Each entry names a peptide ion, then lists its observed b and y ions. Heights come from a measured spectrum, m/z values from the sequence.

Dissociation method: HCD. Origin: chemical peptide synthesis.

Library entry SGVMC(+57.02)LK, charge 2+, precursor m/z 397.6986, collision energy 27
145.061   17 "b(2)", 147.113   5 "y(1)", 244.129   10 "b(3)", 260.197   12 "y(2)", 325.672   8 "y(5)^2", 420.228   26 "y(3)", 551.268   100 "y(4)", 650.336   33 "y(5)", 707.358   34 "y(6)"

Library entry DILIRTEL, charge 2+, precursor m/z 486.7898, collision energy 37
132.102   8 "y(1)", 229.118   20 "b(2)", 261.145   3 "y(2)", 342.202   3 "b(3)", 518.293   25 "y(4)", 631.377   66 "y(5)", 744.461   100 "y(6)", 841.478   2 "b(7)"

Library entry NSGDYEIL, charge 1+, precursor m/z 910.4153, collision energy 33
202.082   56 "b(2)", 245.186   18 "y(2)", 259.104   13 "b(3)", 374.131   100 "b(4)", 537.194   25 "b(5)", 666.237   51 "b(6)", 779.321   12 "b(7)"

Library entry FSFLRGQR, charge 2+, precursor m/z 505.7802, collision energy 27
175.119   100 "y(1)", 235.108   58 "b(2)", 315.196   7 "y(5)^2", 360.199   57 "y(3)", 382.176   18 "b(3)", 388.730   28 "y(6)^2", 432.246   21 "y(7)^2", 495.260   5 "b(4)", 516.300   8 "y(4)", 629.384   6 "y(5)"
651.361   25 "b(5)", 708.383   7 "b(6)", 836.441   80 "b(7)"

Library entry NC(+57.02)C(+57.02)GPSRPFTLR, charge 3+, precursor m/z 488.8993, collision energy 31
175.119   11 "y(1)", 275.081   12 "b(2)", 288.203   1 "y(2)", 317.190   2 "y(5)^2", 389.251   2 "y(3)", 395.240   5 "y(6)^2", 435.112   1 "b(3)", 438.756   8 "y(7)^2", 487.283   34 "y(8)^2", 515.793   100 "y(9)^2"
536.319   2 "y(4)", 595.809   97 "y(10)^2", 633.372   16 "y(5)", 675.824   26 "y(11)^2"

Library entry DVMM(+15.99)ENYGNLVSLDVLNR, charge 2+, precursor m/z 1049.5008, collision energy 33
175.119   21 "y(1)", 215.103   21 "b(2)", 289.162   20 "y(2)", 346.143   26 "b(3)", 402.246   31 "y(3)", 493.179   14 "b(4)", 501.314   53 "y(4)", 616.341   35 "y(5)", 622.221   9 "b(5)", 729.425   20 "y(6)"
736.264   6 "b(6)", 816.457   100 "y(7)", 899.327   9 "b(7)", 915.526   48 "y(8)", 1028.610   22 "y(9)", 1142.653   14 "y(10)", 1183.476   4 "b(10)", 1199.674   57 "y(11)", 1362.738   17 "y(12)", 1476.781   7 "y(13)"

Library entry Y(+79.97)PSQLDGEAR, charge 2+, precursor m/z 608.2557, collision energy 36
175.119   18 "y(1)", 246.156   39 "y(2)", 341.090   34 "b(2)", 375.199   2 "y(3)", 428.122   20 "b(3)", 432.220   74 "y(4)", 486.741   26 "y(9)^2", 547.247   69 "y(5)", 556.180   8 "b(4)", 660.331   87 "y(6)"
784.291   2 "b(6)", 788.390   43 "y(7)", 875.422   100 "y(8)", 972.474   10 "y(9)"

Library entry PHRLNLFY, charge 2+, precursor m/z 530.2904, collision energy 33
182.081   44 "y(1)", 235.119   11 "b(2)", 309.677   54 "b(5)^2", 329.150   33 "y(2)", 366.219   100 "b(6)^2", 391.220   15 "b(3)", 439.753   35 "b(7)^2", 481.764   9 "y(7)^2", 504.304   5 "b(4)", 618.347   45 "b(5)"
731.431   89 "b(6)", 825.462   27 "y(6)", 878.500   29 "b(7)", 962.521   27 "y(7)"

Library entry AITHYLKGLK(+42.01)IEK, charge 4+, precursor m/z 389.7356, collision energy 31
147.113   100 "y(1)", 185.128   41 "b(2)", 276.155   38 "y(2)", 389.239   77 "y(3)", 424.255   83 "y(10)^3", 429.276   43 "y(7)^2", 457.938   58 "y(11)^3", 485.818   18 "y(8)^2", 559.345   45 "y(4)", 567.350   62 "y(9)^2"
635.880   51 "y(10)^2", 686.403   20 "y(11)^2", 729.451   98 "y(6)", 857.545   57 "y(7)", 970.630   41 "y(8)", 1133.693   21 "y(9)"

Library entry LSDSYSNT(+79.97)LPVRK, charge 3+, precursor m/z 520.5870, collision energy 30
147.113   12 "y(1)", 201.123   56 "b(2)", 250.171   12 "y(4)^2", 303.214   8 "y(2)", 316.150   4 "b(3)", 497.758   9 "y(8)^2", 499.335   100 "y(4)", 579.289   10 "y(9)^2", 612.419   17 "y(5)", 622.805   20 "y(10)^2"
680.319   31 "y(11)^2", 723.835   42 "y(12)^2", 994.508   12 "y(8)"

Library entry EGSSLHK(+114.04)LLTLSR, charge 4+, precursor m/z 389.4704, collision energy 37
175.119   47 "y(1)", 188.121   2 "y(3)^2", 238.645   2 "y(4)^2", 262.151   100 "y(2)", 375.235   83 "y(3)", 476.283   86 "y(4)", 541.327   3 "y(8)^2", 589.367   24 "y(5)", 702.451   14 "y(6)", 944.589   2 "y(7)"

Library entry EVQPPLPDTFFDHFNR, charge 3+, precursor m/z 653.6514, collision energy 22
229.118   4 "b(2)", 357.177   13 "b(3)", 542.254   1 "y(8)^2", 573.289   2 "y(4)", 648.294   18 "y(10)^2", 704.836   1 "y(11)^2", 753.362   14 "y(12)^2", 801.889   100 "y(13)^2", 865.918   1 "y(14)^2"

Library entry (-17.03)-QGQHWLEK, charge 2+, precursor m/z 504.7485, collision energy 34
147.113   72 "y(1)", 169.061   6 "b(2)", 276.155   39 "y(2)", 297.119   11 "b(3)", 310.632   1 "b(5)^2", 356.692   20 "y(5)^2", 389.239   28 "y(3)", 434.178   100 "b(4)", 449.233   2 "y(7)^2", 575.319   44 "y(4)"
620.258   89 "b(5)", 712.378   16 "y(5)", 733.342   56 "b(6)", 862.384   32 "b(7)"